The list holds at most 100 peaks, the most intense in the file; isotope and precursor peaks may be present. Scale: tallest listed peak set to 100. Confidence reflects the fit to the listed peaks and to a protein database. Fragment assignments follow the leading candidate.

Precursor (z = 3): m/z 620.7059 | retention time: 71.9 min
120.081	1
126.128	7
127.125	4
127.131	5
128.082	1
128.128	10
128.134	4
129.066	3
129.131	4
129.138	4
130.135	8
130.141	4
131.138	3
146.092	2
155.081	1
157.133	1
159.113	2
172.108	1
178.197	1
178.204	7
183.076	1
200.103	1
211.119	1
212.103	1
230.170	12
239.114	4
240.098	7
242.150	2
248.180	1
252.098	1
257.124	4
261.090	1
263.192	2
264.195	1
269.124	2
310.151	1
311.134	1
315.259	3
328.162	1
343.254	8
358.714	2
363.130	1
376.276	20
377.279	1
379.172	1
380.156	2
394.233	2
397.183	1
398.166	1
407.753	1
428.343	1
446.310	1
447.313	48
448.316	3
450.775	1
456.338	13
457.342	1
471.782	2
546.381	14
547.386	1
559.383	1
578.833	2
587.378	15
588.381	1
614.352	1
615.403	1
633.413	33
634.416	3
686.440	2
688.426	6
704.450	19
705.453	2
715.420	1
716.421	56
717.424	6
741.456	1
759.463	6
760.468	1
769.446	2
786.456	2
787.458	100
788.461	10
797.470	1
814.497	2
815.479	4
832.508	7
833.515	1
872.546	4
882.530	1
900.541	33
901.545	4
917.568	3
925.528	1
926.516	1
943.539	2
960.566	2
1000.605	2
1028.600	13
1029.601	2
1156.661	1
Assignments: reporter = 126.128; reporter = 127.125; reporter = 127.131; reporter = 128.128; reporter = 128.134; reporter = 129.131; reporter = 129.138; reporter = 130.135; reporter = 130.141; reporter = 131.138; int QA-CO = 172.108; int QA = 200.103; cleaved tag = 230.170; int IQ = 242.150; int QQ = 257.124; int ME = 261.090; a1 = 315.259; int QQA = 328.162; b1 = 343.254; y1 = 376.276; y1 M+1 = 377.279; y6-H2O 2+ = 407.753; a2 = 428.343; y2 = 447.313; y2 M+1 = 448.316; b2 = 456.338; b2 M+1 = 457.342; y7-H2O 2+ = 471.782; y3 = 546.381; y3 M+1 = 547.386; a3 = 559.383; b3 = 587.378; b3 M+1 = 588.381; y4-H2O = 615.403; y4 = 633.413; y4 M+1 = 634.416; y5-H2O = 686.440; a4 = 688.426; y5 = 704.450; y5 M+1 = 705.453; b4 = 716.421; b4 M+1 = 717.424; a5 = 759.463; a5 M+1 = 760.468; b5-H2O = 769.446; b5 = 787.458; b5 M+1 = 788.461; y6-H2O = 814.497; y6-NH3 = 815.479; y6 = 832.508; y6 M+1 = 833.515; a6 = 872.546; b6-H2O = 882.530; b6 = 900.541; b6 M+1 = 901.545; y7-NH3 = 943.539; y7 = 960.566; a7 = 1000.605; b7 = 1028.600; b7 M+1 = 1029.601; b8 = 1156.661
Peptide matches:
1) (tmt)-IIMEAIQQASVAK(tmt) (firm, 99%)
Modified residues: a TMT 6/10/11-plex tag on the N-terminus and a TMT 6/10/11-plex tag on K13
Chemical formula: C77[13C]8H148N18[15N]2O23S
Monoisotopic mass: 1859.0956 Da
Mass error: +0.1 ppm
Bonds covered: 12 of 12
From protein: Polyribonucleotide nucleotidyltransferase 1, mitochondrial (Pnpt1, Q8K1R3)
Residues: 570-582
Protein's organism: Mus musculus
Order not fixed by the main ion series: none

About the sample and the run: Biological source: Mus musculus. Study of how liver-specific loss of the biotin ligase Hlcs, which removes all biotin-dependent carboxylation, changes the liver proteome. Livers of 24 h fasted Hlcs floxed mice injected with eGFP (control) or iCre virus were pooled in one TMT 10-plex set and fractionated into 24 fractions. Conditions of this sample: run type: fraction series; material: liver; genotype: Hlcs floxed; time: 24 h fasted; tmt mix: eGFP-injected control and iCre-injected Hlcs liver knockout; fraction: 24. Proteins were subjected to digestion with trypsin. Instrument = Orbitrap Fusion Lumos; fragmentation = HCD.